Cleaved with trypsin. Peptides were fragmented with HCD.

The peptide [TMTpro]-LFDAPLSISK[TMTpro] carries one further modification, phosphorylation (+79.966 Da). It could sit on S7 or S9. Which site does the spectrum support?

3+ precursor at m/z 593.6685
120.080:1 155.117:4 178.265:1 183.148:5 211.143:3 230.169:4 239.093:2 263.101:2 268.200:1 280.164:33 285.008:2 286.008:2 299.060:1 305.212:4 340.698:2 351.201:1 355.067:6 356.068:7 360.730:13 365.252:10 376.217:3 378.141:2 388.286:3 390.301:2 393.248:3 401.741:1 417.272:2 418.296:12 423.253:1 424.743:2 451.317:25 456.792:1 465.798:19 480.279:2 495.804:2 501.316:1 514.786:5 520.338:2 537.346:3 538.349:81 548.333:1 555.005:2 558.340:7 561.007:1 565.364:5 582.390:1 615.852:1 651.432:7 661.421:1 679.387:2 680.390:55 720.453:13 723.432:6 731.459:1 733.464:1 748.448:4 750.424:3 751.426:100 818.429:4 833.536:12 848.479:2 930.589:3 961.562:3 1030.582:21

The evidence from y2 at 538.349 and y3 at 651.432 fits S7 and not S9. The peptide is [TMTpro]-LFDAPLS[Phospho]ISK[TMTpro]; the site is S7.

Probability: 99%
Annotation: 751.426 b4 | 538.349 y2 | 680.390 b3 | 451.317 y1 | 1030.582 b7-98 | 465.798 y6-98^2 | 720.453 y4-98 | 360.730 y4-98^2 | 418.296 b1 | 833.536 y5-98 | 651.432 y3 | 723.432 a4 | 514.786 y6^2 | 183.148 int PL-28 | 565.364 b2 | 305.212 cleaved tag | 818.429 y4 | 961.562 b6 | 930.589 y6-98 | 211.143 int PL | 378.141 int PLS[Phospho] | 390.301 a1 | 417.272 y5-98^2 | 848.479 b5 | 263.101 int FD | 520.338 y2-18 | 120.080 Imm-F | 501.316 y7-98^2 | 561.007 precursor-98^3